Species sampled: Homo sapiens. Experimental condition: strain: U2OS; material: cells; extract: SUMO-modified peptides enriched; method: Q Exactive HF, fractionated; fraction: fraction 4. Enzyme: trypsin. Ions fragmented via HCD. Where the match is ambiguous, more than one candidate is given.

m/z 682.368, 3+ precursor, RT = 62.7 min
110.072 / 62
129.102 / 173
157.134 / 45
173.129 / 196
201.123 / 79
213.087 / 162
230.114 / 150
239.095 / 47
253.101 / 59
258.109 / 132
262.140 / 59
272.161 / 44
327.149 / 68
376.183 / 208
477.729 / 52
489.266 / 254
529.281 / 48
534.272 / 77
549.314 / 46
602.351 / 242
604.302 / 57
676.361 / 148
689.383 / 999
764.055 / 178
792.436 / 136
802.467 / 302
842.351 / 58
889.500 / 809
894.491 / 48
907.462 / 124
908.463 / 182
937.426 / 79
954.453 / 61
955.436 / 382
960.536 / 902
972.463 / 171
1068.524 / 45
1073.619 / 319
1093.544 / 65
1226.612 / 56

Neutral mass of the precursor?
Subtract 1.00728 from the m/z and multiply the result by 3: 2044.082 Da.

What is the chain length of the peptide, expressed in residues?
A total of 19 residues.

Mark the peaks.
* 262.140 = y2+ +DK
* 376.183 = y3+ +N
* 489.266 = y4+ +L
* 602.351 = y5+ +L
* 689.383 = y6+ +S
* 802.467 = y7+ +I
* 889.500 = y8+ +S
* 960.536 = y9+ +A
* 1073.619 = y10+ +L
* 894.491 = y17++
* 258.109 = b2+ +QE
* 972.463 = b9+
* 129.102 = y1-H2O+
* 842.351 = b8-NH3+
* 954.453 = b9-H2O+
* 955.436 = b9-NH3+
* 477.729 = b9-H2O++
* 1068.524 = b10-NH3+
* 534.272 = b10-H2O++
* 230.114 = a2+
* 676.361 = precursor-H2O+++
* 173.129 = internal-SL-CO
* 201.123 = internal-SL
* 213.087 = internal-PD
* 272.161 = internal-LAS

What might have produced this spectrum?
QESSKPDSLLASISLLNDK
ID confidence: 0.99

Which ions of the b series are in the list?
b2 and b9.